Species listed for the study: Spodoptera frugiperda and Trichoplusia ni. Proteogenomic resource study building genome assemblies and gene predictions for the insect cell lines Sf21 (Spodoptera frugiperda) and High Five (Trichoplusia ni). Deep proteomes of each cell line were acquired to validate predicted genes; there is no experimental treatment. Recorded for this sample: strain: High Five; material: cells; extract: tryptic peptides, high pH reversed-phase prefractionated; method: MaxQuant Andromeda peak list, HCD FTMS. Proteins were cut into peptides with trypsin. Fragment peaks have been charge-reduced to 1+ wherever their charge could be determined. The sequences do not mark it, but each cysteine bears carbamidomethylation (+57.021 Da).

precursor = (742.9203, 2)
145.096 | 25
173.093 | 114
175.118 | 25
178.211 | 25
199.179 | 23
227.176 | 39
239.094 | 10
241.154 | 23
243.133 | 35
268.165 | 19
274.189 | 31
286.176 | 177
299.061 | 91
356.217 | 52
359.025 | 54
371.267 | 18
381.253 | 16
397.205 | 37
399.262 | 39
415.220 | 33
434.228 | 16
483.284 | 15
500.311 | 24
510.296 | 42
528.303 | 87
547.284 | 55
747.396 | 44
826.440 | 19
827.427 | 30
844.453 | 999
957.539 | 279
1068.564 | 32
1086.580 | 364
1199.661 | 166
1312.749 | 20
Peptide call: TALLELPSIGSEVR, 99%
Modified residues: none
Molecular formula: C65H113N17O22
Calculated monoisotopic mass: 1483.8246 Da
Error: +1.0 ppm
Cleavages seen: 9 of 13
Source protein: Vacuolar protein sorting-associated protein 53 homolog (LOC113499981, A0A7E5W7D9)
Species: Trichoplusia ni
Peak assignments: 844.453: y8+; 1086.580: y10+; 957.539: y9+; 286.176: b3+; 1199.661: y11+; 173.093: b2+; 528.303: b5+; 547.284: y5+; 356.217: internal LLE; 747.396: y7+; 510.296: b5-H2O+; 227.176: internal LL; 399.262: b4+; 243.133: internal LE; 1068.564: y10-H2O+; 274.189: y2+; 827.427: y8-NH3+; 175.118: y1+; 145.096: a2+; 500.311: a5+; 199.179: internal LL-CO; 1312.749: y12+; 826.440: y8-H2O+; 268.165: b3-H2O+; 371.267: a4+; 381.253: b4-H2O+